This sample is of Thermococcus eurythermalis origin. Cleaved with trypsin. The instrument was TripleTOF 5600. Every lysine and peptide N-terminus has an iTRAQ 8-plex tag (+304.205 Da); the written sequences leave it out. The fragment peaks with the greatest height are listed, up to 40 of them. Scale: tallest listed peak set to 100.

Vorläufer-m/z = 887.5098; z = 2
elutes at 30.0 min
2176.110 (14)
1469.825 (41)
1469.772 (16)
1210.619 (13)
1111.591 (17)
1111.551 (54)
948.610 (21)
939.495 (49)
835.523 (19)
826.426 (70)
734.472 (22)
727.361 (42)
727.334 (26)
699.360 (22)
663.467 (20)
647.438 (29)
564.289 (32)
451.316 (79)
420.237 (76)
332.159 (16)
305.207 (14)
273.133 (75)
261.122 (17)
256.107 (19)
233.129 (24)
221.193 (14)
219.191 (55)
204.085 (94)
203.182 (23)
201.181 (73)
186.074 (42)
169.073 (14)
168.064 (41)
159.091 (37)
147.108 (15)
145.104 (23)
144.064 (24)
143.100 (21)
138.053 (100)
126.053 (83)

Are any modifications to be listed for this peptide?
No modifications to list.

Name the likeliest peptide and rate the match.
DGSYVLGDVLK (confidence 0.99)

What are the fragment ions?
y1	451.316
y3	663.467
y5	835.523
y6	948.610
b1	420.237
b3	564.289
b4	727.361
b5	826.426
b6	939.495
b8	1111.551
b9	1210.619
a4	699.360

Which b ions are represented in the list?
b1, b3, b4, b5, b6, b8 and b9.

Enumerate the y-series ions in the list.
y1, y3, y5 and y6.